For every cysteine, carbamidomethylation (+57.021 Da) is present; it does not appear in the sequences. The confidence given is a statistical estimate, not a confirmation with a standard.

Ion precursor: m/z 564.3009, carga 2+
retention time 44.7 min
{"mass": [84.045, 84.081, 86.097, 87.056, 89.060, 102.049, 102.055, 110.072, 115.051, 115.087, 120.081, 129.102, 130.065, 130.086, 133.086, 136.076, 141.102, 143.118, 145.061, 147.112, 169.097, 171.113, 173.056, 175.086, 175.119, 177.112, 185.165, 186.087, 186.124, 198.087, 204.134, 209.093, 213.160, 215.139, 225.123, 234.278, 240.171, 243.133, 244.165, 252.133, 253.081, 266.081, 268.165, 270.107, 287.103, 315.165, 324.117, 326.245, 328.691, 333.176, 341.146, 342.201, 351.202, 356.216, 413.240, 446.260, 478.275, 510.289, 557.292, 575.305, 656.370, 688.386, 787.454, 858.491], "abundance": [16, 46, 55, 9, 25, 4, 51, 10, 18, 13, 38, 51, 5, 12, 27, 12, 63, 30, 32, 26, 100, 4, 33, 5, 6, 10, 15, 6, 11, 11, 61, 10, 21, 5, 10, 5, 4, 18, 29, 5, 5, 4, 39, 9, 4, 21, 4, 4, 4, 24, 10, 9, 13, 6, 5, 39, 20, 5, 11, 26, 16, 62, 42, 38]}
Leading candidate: [Carbamyl]-EPAVLELEGK
P(correct): 0.99
Modified residues: carbamylation on the N-terminus | Molecular formula: C49H82N12O18 | Monoisotopic mass: 1126.5870 Da | From protein: Adenylyl cyclase-associated protein 1 (CAP1, Q01518) | Position in protein: 318-327 | Organism: Homo sapiens | Precursor neutral mass: 1126.587 Da
Peaks accounted for:
ion	m/z
imm(E-H2O)	84.045
imm(K-NH3)	84.081
imm(L/I)	86.097
imm(E)	102.055
y1-H2O	129.102
y1-NH3	130.086
a1	145.061
y1	147.112
b1	173.056
y2-H2O	186.124
y2	204.134
internal PAV	268.165
b2	270.107
y3-H2O	315.165
y3	333.176
b3	341.146
internal VLE	342.201
internal LEL	356.216
internal AVLE	413.240
y4	446.260
y9^2+	478.275
internal PAVLE	510.289
y5-H2O	557.292
y5	575.305
y6	688.386
y7	787.454
y8	858.491

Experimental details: Organism of origin: Homo sapiens. Sample conditions: material: lung tissue; clinical group: adjacent non-tumor lung; method: label-free LC-MS/MS, Q Exactive, basic reversed-phase fractionation; fraction: bRPLC fraction 10. The digestion used trypsin. Which fragmentation method? HCD.